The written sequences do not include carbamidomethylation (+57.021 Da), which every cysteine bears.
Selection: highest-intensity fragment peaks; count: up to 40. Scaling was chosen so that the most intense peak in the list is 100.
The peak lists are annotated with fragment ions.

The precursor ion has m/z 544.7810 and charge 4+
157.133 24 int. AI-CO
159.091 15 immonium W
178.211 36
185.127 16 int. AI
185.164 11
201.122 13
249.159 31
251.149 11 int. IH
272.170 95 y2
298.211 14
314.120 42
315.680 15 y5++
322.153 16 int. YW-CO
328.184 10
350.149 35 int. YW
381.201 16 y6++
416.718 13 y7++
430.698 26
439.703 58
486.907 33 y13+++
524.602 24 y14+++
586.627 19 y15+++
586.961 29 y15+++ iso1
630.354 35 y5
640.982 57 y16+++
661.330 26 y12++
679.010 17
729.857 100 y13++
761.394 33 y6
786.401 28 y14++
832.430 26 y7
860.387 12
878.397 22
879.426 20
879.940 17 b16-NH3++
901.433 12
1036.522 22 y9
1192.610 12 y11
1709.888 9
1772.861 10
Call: AAIYWIHEGVGFAMTKEPR
Chance of being right: 99%
Close rivals: none
PTMs: none
Molecular formula: C101H150N26O26S
Explained intensity: 68%
Bond coverage: 11 of 18
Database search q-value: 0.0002
Precursor neutral mass: 2175.095 Da
Order not fixed by the main ion series: A1-I3, G9-V10, G11-F12, T15-E17, P18-R19

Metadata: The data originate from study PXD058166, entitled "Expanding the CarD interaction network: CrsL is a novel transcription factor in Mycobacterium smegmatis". In terms of species, the sample is from Mycolicibacterium smegmatis. Experimental condition: material: cells; genotype: CarD-FLAG; treatment: anhydrotetracycline induction; dose: 1 ng/mL anhydrotetracycline; time: stationary phase (24 h); medium: Middlebrook 7H9 with 0.2% glycerol and 0.05% Tween 80; extract: anti-FLAG immunoprecipitation eluate. Digested with trypsin. These are HCD spectra acquired on Orbitrap Fusion Lumos.